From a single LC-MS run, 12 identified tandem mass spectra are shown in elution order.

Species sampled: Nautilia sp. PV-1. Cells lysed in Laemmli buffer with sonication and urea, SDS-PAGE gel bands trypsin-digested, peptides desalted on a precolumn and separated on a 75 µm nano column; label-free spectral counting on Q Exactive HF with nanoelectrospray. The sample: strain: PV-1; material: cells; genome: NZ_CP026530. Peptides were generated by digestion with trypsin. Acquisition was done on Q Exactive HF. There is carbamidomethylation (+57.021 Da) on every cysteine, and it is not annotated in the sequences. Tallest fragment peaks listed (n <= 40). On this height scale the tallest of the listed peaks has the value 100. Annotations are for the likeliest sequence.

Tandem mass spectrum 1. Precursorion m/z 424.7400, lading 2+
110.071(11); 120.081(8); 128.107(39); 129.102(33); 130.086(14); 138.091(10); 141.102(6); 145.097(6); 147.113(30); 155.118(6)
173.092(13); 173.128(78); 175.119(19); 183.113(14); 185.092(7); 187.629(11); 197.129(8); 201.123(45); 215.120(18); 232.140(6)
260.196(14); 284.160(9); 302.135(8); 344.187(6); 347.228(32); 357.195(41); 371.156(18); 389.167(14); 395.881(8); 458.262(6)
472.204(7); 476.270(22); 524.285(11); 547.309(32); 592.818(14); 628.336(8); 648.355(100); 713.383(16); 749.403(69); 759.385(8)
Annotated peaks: 147.113: y1, 260.196: y2, 347.228: y3, 476.270: y4, 547.309: y5, 648.355: y6, 749.403: y7, 201.123: b2, 129.102: y1-H2O, 130.086: y1-NH3, 458.262: y4-H2O, 183.113: b2-H2O, 284.160: b3-H2O, 173.128: a2, 145.097: int(TA-CO), 173.092: int(TA), 302.135: int(TAE), 389.167: int(TAES)
Best hit: VTTAESIK
Chance of being right: 99%
Modified residues: none; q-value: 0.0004

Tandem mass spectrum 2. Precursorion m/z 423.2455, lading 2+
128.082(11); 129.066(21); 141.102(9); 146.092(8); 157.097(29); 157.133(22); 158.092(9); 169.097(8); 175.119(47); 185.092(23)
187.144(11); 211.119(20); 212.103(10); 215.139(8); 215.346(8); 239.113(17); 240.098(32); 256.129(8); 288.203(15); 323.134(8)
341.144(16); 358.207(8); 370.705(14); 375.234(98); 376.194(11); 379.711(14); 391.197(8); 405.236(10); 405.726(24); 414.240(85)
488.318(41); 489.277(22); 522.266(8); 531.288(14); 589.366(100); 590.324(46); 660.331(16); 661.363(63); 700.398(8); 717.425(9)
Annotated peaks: 175.119: y1, 288.203: y2, 375.234: y3, 488.318: y4, 589.366: y5, 717.425: y6, 158.092: y1-NH3, 358.207: y3-NH3, 700.398: y6-NH3, 239.113: b2-H2O, 240.098: b2-NH3, 341.144: b3-NH3, 414.240: precursor-H2O²⁺, 187.144: int(TL-CO), 215.139: int(TL)
Best hit: QQTLSIR
Chance of being right: 99%
Modified residues: none; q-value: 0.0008

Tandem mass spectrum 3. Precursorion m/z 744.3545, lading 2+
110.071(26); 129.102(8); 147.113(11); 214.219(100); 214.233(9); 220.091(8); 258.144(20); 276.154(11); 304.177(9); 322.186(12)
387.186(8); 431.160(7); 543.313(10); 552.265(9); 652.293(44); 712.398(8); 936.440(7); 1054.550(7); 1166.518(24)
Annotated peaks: 147.113: y1, 276.154: y2, 552.265: y4, 1166.518: y9, 652.293: y10²⁺, 322.186: b3, 936.440: b8, 129.102: y1-H2O, 258.144: y2-H2O, 387.186: y3-H2O, 304.177: b3-H2O, 110.071: imm H
Best hit: ALHEEENIFEEK
Chance of being right: 90%
Modified residues: none; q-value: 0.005

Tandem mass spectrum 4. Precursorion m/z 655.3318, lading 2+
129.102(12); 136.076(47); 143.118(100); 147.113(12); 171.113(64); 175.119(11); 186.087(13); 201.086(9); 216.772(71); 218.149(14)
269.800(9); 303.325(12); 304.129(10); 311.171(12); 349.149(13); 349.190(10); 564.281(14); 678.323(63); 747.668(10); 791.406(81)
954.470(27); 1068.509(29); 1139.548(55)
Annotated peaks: 147.113: y1, 218.149: y2, 349.190: y3, 564.281: y5, 678.323: y6, 791.406: y7, 954.470: y8, 1068.509: y9, 1139.548: y10, 171.113: b2, 129.102: y1-H2O, 143.118: a2, 186.087: int(AN), 349.149: int(ANY), 136.076: imm Y
Best hit: AVANYLNSQMAK
Chance of being right: 99%
Modified residues: none; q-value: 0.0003

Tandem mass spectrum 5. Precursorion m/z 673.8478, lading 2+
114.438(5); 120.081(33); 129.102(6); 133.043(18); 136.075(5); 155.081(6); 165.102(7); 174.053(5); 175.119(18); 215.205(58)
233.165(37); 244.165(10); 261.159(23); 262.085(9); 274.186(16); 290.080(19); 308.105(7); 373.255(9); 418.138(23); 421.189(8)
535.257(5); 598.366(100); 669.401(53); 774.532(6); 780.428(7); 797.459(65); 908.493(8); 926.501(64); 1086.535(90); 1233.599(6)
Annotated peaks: 175.119: y1, 274.186: y2, 373.255: y3, 598.366: y5, 669.401: y6, 797.459: y7, 926.501: y8, 1086.535: y9, 1233.599: y10, 261.159: b2, 421.189: b3, 780.428: y7-NH3, 908.493: y8-H2O, 535.257: y9-NH3²⁺, 233.165: a2, 262.085: int(CE-CO), 290.080: int(CE), 308.105: int(FC), 418.138: int(CEQ), 120.081: imm F, 133.043: imm C(cam)
Best hit: IFCEQAPQVVR
Chance of being right: 99%
Modified residues: only the fixed ones; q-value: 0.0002

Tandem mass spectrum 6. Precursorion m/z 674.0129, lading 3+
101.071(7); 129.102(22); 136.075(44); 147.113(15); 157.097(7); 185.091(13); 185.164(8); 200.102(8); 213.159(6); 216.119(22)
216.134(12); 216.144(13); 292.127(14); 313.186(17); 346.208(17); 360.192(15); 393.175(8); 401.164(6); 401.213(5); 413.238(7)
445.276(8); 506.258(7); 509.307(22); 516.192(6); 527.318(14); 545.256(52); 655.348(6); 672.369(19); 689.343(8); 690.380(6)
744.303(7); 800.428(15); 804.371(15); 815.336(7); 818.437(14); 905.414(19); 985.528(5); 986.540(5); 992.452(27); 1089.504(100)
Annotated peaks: 147.113: y1, 346.208: y3, 445.276: y4, 689.343: y6, 804.371: y7, 905.414: y8, 992.452: y9, 1089.504: y10, 545.256: y10²⁺, 200.102: b2, 313.186: b3, 527.318: b5, 690.380: b6, 818.437: b7, 129.102: y1-H2O, 509.307: b5-H2O, 672.369: b6-H2O, 800.428: b7-H2O, 101.071: a1, 157.097: int(PS-CO), 185.091: int(PS), 292.127: int(YQ), 393.175: int(TYQ), 401.164: int(PSTD), 506.258: int(ITYQ), 516.192: int(PSTDD), 136.075: imm Y
Best hit: QAIITYQIPSTDDEVAQK
Chance of being right: 99%
Modified residues: none; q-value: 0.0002

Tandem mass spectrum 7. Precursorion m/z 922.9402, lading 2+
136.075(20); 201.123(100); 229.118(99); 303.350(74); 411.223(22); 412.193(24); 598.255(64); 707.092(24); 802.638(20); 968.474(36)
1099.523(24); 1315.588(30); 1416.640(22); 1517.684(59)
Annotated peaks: 412.193: y4, 598.255: y6, 968.474: y10, 1099.523: y11, 1315.588: y13, 1416.640: y14, 1517.684: y15, 229.118: b2, 411.223: b4-H2O, 201.123: a2
Best hit: EVVTTSEMGSLIADHAAN
Chance of being right: 90%
Modified residues: none; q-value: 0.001

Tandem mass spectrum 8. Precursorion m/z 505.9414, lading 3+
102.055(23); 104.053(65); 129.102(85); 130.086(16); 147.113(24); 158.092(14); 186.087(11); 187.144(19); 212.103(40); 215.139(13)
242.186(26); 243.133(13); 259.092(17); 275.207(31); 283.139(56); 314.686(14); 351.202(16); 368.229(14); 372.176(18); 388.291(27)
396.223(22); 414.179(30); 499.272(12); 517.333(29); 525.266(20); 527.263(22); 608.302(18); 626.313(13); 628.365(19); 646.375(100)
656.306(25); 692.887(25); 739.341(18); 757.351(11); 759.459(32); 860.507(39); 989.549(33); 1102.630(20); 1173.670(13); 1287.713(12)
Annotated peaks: 147.113: y1, 275.207: y2, 388.291: y3, 517.333: y4, 646.375: y5, 759.459: y6, 860.507: y7, 989.549: y8, 1102.630: y9, 1173.670: y10, 1287.713: y11, 692.887: y12²⁺, 414.179: b4, 527.263: b5, 656.306: b6, 757.351: b7, 129.102: y1-H2O, 130.086: y1-NH3, 628.365: y5-H2O, 314.686: y5-H2O²⁺, 739.341: b7-H2O, 499.272: a5, 158.092: int(NA-CO), 186.087: int(NA), 187.144: int(TI-CO), 212.103: int(PN), 215.139: int(TI), 242.186: int(LK), 243.133: int(LE), 259.092: int(EE), 283.139: int(PNA), 372.176: int(IEE), 396.223: int(PNAL), 525.266: int(PNALE), 626.313: int(PNALET), 102.055: imm E, 104.053: imm M
Best hit: MPNALETIEELKK
Chance of being right: 99%
Modified residues: none; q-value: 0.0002

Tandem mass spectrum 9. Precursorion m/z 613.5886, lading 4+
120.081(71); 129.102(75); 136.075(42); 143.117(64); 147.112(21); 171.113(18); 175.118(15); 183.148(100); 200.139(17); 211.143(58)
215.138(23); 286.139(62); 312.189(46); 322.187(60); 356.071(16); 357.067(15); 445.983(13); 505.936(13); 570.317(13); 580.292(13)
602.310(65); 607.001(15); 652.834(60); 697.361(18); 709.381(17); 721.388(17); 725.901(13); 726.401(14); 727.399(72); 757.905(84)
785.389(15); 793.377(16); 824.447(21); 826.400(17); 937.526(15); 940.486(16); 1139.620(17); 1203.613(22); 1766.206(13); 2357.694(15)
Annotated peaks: 147.112: y1, 785.389: y7, 1203.613: y11, 602.310: y11²⁺, 652.834: y12²⁺, 709.381: y13²⁺, 757.905: y14²⁺, 171.113: b2, 286.139: b3, 727.399: b7, 824.447: b8, 937.526: b9, 129.102: y1-H2O, 721.388: y7-CH4SO, 1139.620: y11-CH4SO, 725.901: y14-CH4SO²⁺, 143.117: a2, 183.148: int(PI-CO), 200.139: int(AK), 211.143: int(PI), 215.138: int(IT), 312.189: int(PIT), 322.187: int(LAH), 136.075: imm Y, 726.401: y14-CH4SO²⁺ isotope
Best hit: GIDIAKEPIPITPLAHYTM[Oxidation]GGIK
Chance of being right: 90%
Modified residues: oxidation on M19; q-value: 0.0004

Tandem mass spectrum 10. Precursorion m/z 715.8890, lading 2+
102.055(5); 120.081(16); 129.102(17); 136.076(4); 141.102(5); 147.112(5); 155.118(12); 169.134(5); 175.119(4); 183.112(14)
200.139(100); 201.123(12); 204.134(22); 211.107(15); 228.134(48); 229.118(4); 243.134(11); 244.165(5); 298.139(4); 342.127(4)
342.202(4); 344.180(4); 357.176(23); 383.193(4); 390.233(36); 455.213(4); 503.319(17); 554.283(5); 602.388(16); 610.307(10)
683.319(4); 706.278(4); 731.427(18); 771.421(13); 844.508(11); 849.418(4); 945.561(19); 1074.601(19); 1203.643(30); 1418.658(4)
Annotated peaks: 147.112: y1, 204.134: y2, 390.233: y4, 503.319: y5, 602.388: y6, 731.427: y7, 844.508: y8, 945.561: y9, 1074.601: y10, 1203.643: y11, 228.134: b2, 357.176: b3, 129.102: y1-H2O, 211.107: b2-NH3, 683.319: b6-NH3, 200.139: a2, 183.112: int(IS-H2O), 201.123: int(IS), 229.118: int(EV), 243.134: int(LE), 342.202: int(LEV), 344.180: int(ETL), 102.055: imm E
Best hit: NLEETLEVISVGK
Chance of being right: 99%
Modified residues: none; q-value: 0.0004

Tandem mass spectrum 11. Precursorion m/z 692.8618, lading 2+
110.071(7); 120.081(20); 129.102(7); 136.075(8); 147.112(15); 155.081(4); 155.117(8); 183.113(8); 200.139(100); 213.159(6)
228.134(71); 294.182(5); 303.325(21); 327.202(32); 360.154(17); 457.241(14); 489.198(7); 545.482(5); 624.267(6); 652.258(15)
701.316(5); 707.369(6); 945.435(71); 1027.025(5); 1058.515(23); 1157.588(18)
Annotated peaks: 147.112: y1, 294.182: y2, 457.241: y3, 701.316: y5, 945.435: y7, 1058.515: y8, 1157.588: y9, 228.134: b2, 327.202: b3, 129.102: y1-H2O, 200.139: a2, 213.159: int(IV), 360.154: int(PFD), 489.198: int(PFDE), 652.258: int(PFDEY), 120.081: imm F, 136.075: imm Y
Best hit: NIVLPFDEYFK
Chance of being right: 99%
Modified residues: none; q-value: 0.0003

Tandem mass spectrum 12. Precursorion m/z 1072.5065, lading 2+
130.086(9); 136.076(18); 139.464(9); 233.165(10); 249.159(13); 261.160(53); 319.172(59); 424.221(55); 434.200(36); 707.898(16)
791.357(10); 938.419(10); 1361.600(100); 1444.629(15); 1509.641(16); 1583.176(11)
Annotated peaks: 319.172: y3, 434.200: y4, 791.357: y7, 938.419: y8, 1361.600: y11, 261.160: b2, 424.221: b3, 1444.629: y12-CH4SO, 233.165: a2, 136.076: imm Y
Best hit: LFYIVM[Oxidation]PYYFIEDDGSR
Chance of being right: 90%
Modified residues: oxidation on M6; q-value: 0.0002